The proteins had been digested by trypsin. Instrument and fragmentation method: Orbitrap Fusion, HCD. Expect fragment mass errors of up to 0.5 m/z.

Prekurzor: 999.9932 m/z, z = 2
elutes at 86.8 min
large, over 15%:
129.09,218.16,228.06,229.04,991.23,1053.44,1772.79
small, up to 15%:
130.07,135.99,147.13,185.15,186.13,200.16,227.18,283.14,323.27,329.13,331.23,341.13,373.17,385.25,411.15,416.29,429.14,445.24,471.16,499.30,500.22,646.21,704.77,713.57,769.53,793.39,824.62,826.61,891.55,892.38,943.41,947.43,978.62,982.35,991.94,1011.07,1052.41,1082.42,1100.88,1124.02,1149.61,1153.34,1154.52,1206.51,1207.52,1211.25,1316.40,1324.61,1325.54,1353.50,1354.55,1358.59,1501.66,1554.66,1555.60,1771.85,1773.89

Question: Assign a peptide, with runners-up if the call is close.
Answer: [+43.0058]-AITGIFFGSDTGNTENIAK 0.85

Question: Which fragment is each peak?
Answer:
129.09: y1-H2O
147.13: y1
218.16: y2
228.06: b2
329.13: b3
331.23: y3
445.24: y4
471.16: a5
499.30: b5
646.21: b6
793.39: b7
947.43: y9
991.23: precursor-H2O++
991.94: precursor-NH3++
1052.41: b10
1149.61: y11
1206.51: y12
1207.52: y12 isotope
1324.61: b13
1325.54: b13 isotope
1353.50: y13
1354.55: y13 isotope
1554.66: b15
1555.60: b15 isotope
1771.85: y17
1772.79: y17 isotope

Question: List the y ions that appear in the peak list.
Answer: y1, y2, y3, y4, y9, y11, y12, y13 and y17.

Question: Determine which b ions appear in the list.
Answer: b2, b3, b5, b6, b7, b10, b13 and b15.